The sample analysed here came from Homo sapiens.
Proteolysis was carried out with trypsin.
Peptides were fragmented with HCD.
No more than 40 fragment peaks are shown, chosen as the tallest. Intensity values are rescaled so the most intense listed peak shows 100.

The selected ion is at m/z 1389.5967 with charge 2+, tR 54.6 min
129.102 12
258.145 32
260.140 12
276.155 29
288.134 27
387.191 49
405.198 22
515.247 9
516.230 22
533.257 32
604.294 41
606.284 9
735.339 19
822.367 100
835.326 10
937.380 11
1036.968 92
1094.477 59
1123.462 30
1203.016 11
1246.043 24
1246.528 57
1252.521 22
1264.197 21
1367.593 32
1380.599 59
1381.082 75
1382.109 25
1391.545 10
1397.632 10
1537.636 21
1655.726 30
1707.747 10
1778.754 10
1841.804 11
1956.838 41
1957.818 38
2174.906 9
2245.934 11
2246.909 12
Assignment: TWSTDDFFAGLREEGEDSMAQEEK
P(correct): 0.99
Mods: none
Error: +0.9 ppm
Intensity explained: 82%
Backbone bonds with an ion: 16 of 23
Source protein: WD repeat-containing protein 55 (WDR55, Q9H6Y2)
Species: Homo sapiens
Precursor neutral mass: 2777.179 Da
Order not fixed by the main ion series: T1-W2, S3-D5, G10-L11, G15-E16, E23-K24
Explained peaks:
276.155	y2
405.198	y3
533.257	y4
604.294	y5
735.339	y6
822.367	y7
937.380	y8
1123.462	y10
1252.521	y11
1537.636	y13
1707.747	y15
1778.754	y16
1036.968	y18++
1094.477	y19++
1246.043	y22++
288.134	b2
1397.632	b12
1655.726	b14
1841.804	b16
1956.838	b17
2174.906	b19
2245.934	b20
129.102	y1-H2O
258.145	y2-H2O
387.191	y3-H2O
515.247	y4-H2O
516.230	y4-NH3
835.326	b7-H2O
260.140	a2
1380.599	precursor-H2O++
1381.082	precursor-NH3++